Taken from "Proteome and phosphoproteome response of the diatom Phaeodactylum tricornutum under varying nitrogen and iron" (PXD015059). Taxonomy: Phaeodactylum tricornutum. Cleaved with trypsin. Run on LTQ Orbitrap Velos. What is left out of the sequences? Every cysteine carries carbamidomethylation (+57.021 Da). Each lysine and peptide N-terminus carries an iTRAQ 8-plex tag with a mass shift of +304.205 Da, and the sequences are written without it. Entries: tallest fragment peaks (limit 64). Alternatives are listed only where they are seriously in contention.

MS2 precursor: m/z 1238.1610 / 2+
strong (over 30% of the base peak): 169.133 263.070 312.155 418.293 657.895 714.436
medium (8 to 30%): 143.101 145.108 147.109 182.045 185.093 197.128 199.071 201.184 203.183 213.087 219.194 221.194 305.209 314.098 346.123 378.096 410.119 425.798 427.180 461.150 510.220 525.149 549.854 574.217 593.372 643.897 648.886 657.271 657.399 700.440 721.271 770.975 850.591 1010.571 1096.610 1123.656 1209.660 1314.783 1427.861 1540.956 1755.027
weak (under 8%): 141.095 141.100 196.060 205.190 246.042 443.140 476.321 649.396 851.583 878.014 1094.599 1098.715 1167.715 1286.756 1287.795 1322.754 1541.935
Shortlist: {"LKTFSELLVDPVDM[+15.9949]DE": 0.99}
Modified residues: oxidation on M14
Formula: C96[13C]14H179N23[15N]2O36S
Theoretical neutral mass: 2474.3076 Da
Share of listed intensity explained: 26%
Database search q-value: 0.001
Organism: Phaeodactylum tricornutum
Order taken from the database: T3-F4, S5-E6, V9-D10, P11-V12, M14-E16
Assignments: 418.29 = b1+ | 1314.78 = b6+ | 657.27 = y6-CH4SO+ | 850.59 = b2+ | 721.27 = y6+ | 305.21 = whole tag | 1427.86 = b7+ | 1540.96 = b8+ | 461.15 = y4-CH4SO+ | 770.98 = b8++ | 410.12 = y3+ | 525.15 = y4+ | 346.12 = y3-CH4SO+ | 1755.03 = b10+ | 1098.72 = b4+ | 1167.72 = b5-H2O+ | 878.01 = b10++